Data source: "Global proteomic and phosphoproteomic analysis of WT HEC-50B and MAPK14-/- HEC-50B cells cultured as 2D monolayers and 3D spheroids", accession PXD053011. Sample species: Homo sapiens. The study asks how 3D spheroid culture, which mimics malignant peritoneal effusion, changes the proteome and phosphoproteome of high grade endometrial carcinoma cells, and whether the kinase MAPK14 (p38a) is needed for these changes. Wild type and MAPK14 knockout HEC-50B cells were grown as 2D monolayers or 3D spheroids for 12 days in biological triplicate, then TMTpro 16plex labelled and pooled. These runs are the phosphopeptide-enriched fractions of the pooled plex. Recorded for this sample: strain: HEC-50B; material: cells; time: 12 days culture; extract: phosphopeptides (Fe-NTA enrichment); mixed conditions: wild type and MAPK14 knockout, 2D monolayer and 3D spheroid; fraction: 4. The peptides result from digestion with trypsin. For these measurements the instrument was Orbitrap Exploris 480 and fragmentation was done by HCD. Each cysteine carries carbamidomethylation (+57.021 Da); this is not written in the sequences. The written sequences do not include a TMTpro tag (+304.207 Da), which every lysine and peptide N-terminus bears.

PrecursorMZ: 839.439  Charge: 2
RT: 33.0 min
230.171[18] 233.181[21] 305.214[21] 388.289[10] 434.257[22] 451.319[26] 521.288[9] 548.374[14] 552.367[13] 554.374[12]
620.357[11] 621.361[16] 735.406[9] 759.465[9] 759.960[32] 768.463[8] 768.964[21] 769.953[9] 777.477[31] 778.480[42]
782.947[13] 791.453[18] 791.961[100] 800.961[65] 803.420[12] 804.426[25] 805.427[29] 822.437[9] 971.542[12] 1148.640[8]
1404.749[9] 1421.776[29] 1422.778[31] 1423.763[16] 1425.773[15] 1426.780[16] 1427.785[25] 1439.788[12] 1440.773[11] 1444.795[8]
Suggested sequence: ESVGGS[+79.9663]PQTK 0.99
Modified residues: phosphorylation on S6
Backbone bonds with an ion: 6 of 9
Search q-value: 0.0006
Source protein: Dematin (DMTN, Q08495)
Protein positions: 151-160
Ions assigned:
230.171[18](n/a) 233.181[21](n/a) 305.214[21](cleaved tag) 388.289[10](n/a) 434.257[22](b1) 451.319[26](y1) 521.288[9](b2) 548.374[14](n/a) 552.367[13](y2) 554.374[12](n/a)
620.357[11](b3) 621.361[16](n/a) 735.406[9](n/a) 759.465[9](y4-H2O) 759.960[32](n/a) 768.463[8](n/a) 768.964[21](n/a) 769.953[9](n/a) 777.477[31](y4) 778.480[42](n/a)
782.947[13](n/a) 791.453[18](n/a) 791.961[100](n/a) 800.961[65](n/a) 803.420[12](b6-H3PO4) 804.426[25](n/a) 805.427[29](n/a) 822.437[9](n/a) 971.542[12](n/a) 1148.640[8](n/a)
1404.749[9](n/a) 1421.776[29](n/a) 1422.778[31](n/a) 1423.763[16](n/a) 1425.773[15](n/a) 1426.780[16](n/a) 1427.785[25](n/a) 1439.788[12](n/a) 1440.773[11](n/a) 1444.795[8](n/a)